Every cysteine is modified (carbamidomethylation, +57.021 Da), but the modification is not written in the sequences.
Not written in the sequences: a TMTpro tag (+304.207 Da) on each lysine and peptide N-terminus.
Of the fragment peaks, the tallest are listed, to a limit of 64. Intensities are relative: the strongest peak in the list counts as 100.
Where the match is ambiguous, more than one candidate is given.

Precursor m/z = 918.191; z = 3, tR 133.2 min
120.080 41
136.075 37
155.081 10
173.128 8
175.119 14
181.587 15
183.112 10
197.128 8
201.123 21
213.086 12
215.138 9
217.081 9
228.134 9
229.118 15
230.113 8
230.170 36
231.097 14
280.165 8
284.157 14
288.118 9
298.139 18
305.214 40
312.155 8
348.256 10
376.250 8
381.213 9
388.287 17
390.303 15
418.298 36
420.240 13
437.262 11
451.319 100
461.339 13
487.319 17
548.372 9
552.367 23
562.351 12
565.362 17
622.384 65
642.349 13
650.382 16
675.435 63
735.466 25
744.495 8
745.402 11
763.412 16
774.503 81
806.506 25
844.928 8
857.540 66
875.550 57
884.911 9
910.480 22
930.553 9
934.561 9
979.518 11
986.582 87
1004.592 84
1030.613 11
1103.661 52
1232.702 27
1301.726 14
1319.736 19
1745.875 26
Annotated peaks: y1 (451.319), b7-18 (986.582), b7 (1004.592), b5 (774.503), b6-18 (857.540), y3 (622.384), b4 (675.435), b6 (875.550), b8 (1103.661), cleaved tag (305.214), b1 (418.298), b9 (1232.702), y4 (735.466), y5 (806.506), int. VT (201.123), b10 (1319.736), y2 (565.362), b2-18 (487.319), int. EV (229.118), a1 (390.303), int. TE (231.097), b10-18 (1301.726), int. TE-18 (213.086), b3 (562.351), int. VT-18 (183.112), y6 (934.561), int. VQ (228.134), int. LT (215.138), int. ES (217.081), int. TDA (288.118), int. VT-28 (173.128), int. LT-18 (197.128)
Sequences that fit:
1. ISGLVTEVESLTDAVQALGNK (confidence 0.99)
Modifications: only the fixed ones
Explained intensity: 68%
Cleavages seen: 15 of 20
Source protein: Isoform 2 of Inhibitor of nuclear factor kappa-B kinase-interacting protein (Ikbip, Q9DBZ1-2)
Species: Mus musculus
Neutral mass: 2751.551 Da
Stretches of unproven order: S2-G3, L11-V15

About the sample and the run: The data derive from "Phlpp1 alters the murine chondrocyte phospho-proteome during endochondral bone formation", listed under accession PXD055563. Species sampled: Mus musculus. Sample details: material: chondrocytes; extract: total protein (unenriched); fraction: 01. Protein digestion was performed with trypsin. MS used: Orbitrap Fusion Lumos.